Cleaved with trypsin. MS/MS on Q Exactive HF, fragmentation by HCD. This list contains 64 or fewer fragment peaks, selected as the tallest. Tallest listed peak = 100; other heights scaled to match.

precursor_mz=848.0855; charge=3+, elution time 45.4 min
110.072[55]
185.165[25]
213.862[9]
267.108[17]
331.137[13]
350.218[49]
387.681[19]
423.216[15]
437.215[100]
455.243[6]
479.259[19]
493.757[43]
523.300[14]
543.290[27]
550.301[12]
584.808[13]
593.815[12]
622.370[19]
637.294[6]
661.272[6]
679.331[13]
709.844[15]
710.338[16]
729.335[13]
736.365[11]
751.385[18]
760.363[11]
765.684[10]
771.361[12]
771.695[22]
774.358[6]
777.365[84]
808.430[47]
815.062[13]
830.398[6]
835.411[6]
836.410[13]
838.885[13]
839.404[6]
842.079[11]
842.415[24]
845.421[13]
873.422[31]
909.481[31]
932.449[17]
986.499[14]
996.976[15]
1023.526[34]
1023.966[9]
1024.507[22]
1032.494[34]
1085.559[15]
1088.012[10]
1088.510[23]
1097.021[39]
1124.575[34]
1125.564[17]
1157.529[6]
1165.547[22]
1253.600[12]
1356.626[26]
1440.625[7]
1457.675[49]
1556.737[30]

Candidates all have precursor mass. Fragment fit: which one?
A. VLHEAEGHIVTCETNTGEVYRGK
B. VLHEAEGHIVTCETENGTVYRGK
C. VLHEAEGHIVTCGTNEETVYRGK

It is A, VLHEAEGHIVTCETNTGEVYRGK. Matched b and y ion counts: 32 for A, 29 for B and 25 for C.

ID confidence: confident, 99%
Peaks accounted for: 110.072 imm H | 185.165 a(2) | 267.108 int HE | 350.218 b(3) | 437.215 b(8)^2+ | 455.243 y(8)^2+ | 479.259 b(4) | 493.757 b(9)^2+ | 523.300 y(4) | 543.290 b(10)^2+ | 550.301 b(5) | 584.808 b(11)-18^2+ | 593.815 b(11)^2+ | 622.370 y(5) | 679.331 b(6) | 709.844 b(13)^2+ | 729.335 y(13)^2+ | 736.365 b(7) | 760.363 b(14)^2+ | 777.365 y(21)^3+ | 808.430 y(7) | 815.062 y(22)^3+ | 835.411 y(15)^2+ | 842.079 precursor-18^3+ | 842.415 precursor-17^3+ | 845.421 a(8) | 873.422 b(8) | 909.481 y(8) | 932.449 y(17)^2+ | 986.499 b(9) | 996.976 y(18)^2+ | 1023.526 y(9) | 1023.966 y(19)-17^2+ | 1032.494 y(19)^2+ | 1085.559 b(10) | 1088.012 y(20)-18^2+ | 1088.510 y(20)-17^2+ | 1097.021 y(20)^2+ | 1124.575 y(10) | 1165.547 y(21)^2+ | 1253.600 y(11) | 1356.626 y(12) | 1440.625 y(13)-17 | 1457.675 y(13) | 1556.737 y(14)